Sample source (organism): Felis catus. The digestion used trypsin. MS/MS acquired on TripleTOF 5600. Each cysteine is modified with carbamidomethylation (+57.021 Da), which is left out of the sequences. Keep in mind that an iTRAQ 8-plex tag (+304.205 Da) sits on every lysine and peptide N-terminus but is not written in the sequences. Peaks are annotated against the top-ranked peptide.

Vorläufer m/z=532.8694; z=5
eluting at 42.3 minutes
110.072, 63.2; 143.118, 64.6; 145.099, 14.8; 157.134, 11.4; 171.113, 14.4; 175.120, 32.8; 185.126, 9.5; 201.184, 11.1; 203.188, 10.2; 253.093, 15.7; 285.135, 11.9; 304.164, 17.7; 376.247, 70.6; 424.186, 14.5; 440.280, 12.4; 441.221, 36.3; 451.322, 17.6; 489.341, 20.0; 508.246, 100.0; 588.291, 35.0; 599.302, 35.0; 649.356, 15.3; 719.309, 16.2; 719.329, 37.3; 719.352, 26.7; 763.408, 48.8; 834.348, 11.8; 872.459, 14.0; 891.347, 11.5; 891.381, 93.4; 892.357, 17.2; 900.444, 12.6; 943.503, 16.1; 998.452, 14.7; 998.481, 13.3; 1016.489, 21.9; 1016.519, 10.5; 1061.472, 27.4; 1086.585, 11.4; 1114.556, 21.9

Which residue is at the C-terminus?
Arginine (R)

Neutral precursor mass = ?
The neutral mass is 2659.311 Da, from (m/z − 1.00728) × 5.

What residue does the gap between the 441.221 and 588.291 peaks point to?
The match is phenylalanine (F): gap 147.070, residue mass 147.068.

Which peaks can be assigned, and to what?
* 175.120 = y(1) +R
* 304.164 = y(2) +E
* 441.221 = y(3) +H
* 588.291 = y(4) +F
* 719.329 = y(5) +M
* 834.348 = y(6) +D
* 891.381 = y(7) +G
* 1061.472 = y(9) +GI
* 376.247 = b(1) +A
* 489.341 = b(2) +L
* 649.356 = b(3) +C
* 763.408 = b(4) +N
* 508.246 = b(6)++ +HD
* 1114.556 = b(7) +V
* 424.186 = y(3)-NH3
* 998.452 = b(6)-NH3
* 599.302 = b(8)-H2O++
* 143.118 = IG-CO internal
* 171.113 = IG internal
* 253.093 = HD internal
* 285.135 = FH internal
* 110.072 = imm H

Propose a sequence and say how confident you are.
ALCNHDVTVTAIGIGDMFHER
Reliability: 99%